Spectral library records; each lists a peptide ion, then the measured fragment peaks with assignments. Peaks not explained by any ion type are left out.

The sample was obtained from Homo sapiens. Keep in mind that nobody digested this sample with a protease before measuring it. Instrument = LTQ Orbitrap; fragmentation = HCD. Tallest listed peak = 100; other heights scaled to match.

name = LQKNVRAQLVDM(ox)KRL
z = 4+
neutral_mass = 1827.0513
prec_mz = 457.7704
Product m/z|Intensity|label
225.122|24|b2-NH3
242.148|43|b2
250.170|100|y4-CH4SO^2+
282.169|100|y4^2+
416.296|35|y3
461.266|25|b8-NH3^2+
469.778|61|b8^2+
499.334|30|y4-CH4SO
526.322|34|b9^2+
529.642|69|y13^3+
566.323|59|b14^3+
566.654|92|b14^3+ M+1
614.361|93|y5-CH4SO
633.369|27|b11^2+
678.358|86|y5
697.913|73|y12-CH4SO^2+
729.912|65|y12^2+
777.425|26|y6
810.498|23|b7
$$$$
Probability: 99%

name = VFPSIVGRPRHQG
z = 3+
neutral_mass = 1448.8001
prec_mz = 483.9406
Product m/z|Intensity|label
110.071|1|imm H
120.080|19|imm F
129.102|3|internal-VG-CO
157.097|2|internal-VG
185.091|3|internal-PS
219.148|22|a2
247.143|5|b2
280.164|1|internal-PSI-H2O
298.174|1|internal-PSI
341.155|2|y3
401.893|17|y11^3+
453.753|3|y8^2+
510.294|7|y9^2+
545.299|2|y10-NH3^2+
553.810|25|y10^2+
593.332|3|y11-H2O^2+
593.825|8|y11-NH3^2+
602.337|100|y11^2+
675.870|6|y12^2+
790.404|2|y7-NH3
889.471|2|y8-NH3
$$$$
Probability: 99%

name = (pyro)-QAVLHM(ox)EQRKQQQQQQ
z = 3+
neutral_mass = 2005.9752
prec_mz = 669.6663
Product m/z|Intensity|label
110.071|29|imm H
130.049|59|y1-NH3
147.076|100|y1
257.123|62|y2-H2O
258.106|46|y2-NH3
275.134|21|y2
282.144|14|b3
385.181|16|y3-H2O
386.164|11|y3-NH3
504.291|28|a5
532.286|40|b5
600.308|15|y9^2+
648.330|47|precursor-CH4SO^3+
663.987|47|precursor-NH3^3+
674.841|15|b11^2+
730.356|21|b12-NH3^2+
738.352|13|y11^2+
738.866|25|b12^2+
774.883|20|y12-CH4SO^2+
794.389|22|b13-NH3^2+
794.888|30|b13-NH3^2+ M+1
798.370|15|y12-NH3^2+
802.899|48|b13^2+
806.881|30|y12^2+
858.418|30|b14-NH3^2+
866.927|55|b14^2+
922.444|19|b15-NH3^2+
930.956|56|b15^2+
$$$$
Probability: 99%

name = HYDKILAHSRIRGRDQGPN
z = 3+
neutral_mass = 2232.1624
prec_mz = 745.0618
Product m/z|Intensity|label
110.071|15|imm H
230.112|2|y2
273.133|17|a2
301.128|22|b2
398.143|4|b3-H2O
415.192|3|y4
416.155|7|b3
544.250|2|b4
606.677|5|y16^3+
639.320|2|b5-H2O
657.336|2|b5
688.355|2|y12-NH3^2+
696.858|2|y12^2+
699.372|7|y18^3+
723.871|2|y13-NH3^2+
732.381|3|y13^2+
732.883|3|y13^2+ M+1
739.056|16|precursor-H2O^3+
739.385|100|precursor-NH3^3+
743.343|2|y7
780.410|3|y14-NH3^2+
788.922|4|y14^2+
836.952|3|y15-NH3^2+
841.457|2|b7
845.464|6|y15^2+
852.485|2|b14^2+
900.509|2|y16-H2O^2+
909.510|12|y16^2+
958.019|5|y17-H2O^2+
958.513|15|y17-NH3^2+
967.024|21|y17^2+
1039.551|2|y18-H2O^2+
1040.045|11|y18-NH3^2+
1048.555|13|y18^2+
$$$$
Probability: 99%